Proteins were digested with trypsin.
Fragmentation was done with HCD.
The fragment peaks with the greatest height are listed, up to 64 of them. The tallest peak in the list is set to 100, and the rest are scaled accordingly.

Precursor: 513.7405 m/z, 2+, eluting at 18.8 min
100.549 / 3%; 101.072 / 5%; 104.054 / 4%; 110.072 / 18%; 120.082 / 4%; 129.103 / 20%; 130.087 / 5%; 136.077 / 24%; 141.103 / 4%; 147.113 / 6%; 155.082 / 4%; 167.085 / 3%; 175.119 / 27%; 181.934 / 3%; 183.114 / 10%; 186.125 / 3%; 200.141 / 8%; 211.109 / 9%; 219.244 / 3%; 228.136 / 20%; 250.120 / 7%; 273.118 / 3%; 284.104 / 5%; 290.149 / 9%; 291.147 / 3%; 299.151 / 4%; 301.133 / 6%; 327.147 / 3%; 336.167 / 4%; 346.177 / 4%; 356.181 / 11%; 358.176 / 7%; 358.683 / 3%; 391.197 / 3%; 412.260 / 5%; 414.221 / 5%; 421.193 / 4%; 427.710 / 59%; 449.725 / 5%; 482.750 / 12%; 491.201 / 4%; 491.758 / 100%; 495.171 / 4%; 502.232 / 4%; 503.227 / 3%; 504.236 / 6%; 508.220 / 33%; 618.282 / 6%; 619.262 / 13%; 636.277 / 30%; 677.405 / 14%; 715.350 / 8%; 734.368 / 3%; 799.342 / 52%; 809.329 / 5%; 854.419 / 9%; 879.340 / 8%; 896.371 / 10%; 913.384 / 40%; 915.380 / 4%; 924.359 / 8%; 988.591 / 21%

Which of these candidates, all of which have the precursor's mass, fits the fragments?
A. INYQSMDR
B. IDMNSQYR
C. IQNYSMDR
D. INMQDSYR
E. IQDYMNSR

A, that is, INYQSMDR. The number of matched b and y ions is 9 for A, 2 for B, 5 for C, 4 for D and 2 for E.

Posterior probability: 99%
Fragment ions: 101.072 -> imm(Q), 104.054 -> imm(M), 136.077 -> imm(Y), 175.119 -> y1+, 200.141 -> a2+, 211.109 -> b2-NH3+, 228.136 -> b2+, 273.118 -> y2-NH3+, 290.149 -> y2+, 391.197 -> b3+, 421.193 -> y3+, 491.201 -> y4-NH3+, 502.232 -> b4-NH3+, 508.220 -> y4+, 619.262 -> y5-NH3+, 636.277 -> y5+, 799.342 -> y6+, 896.371 -> y7-NH3+, 913.384 -> y7+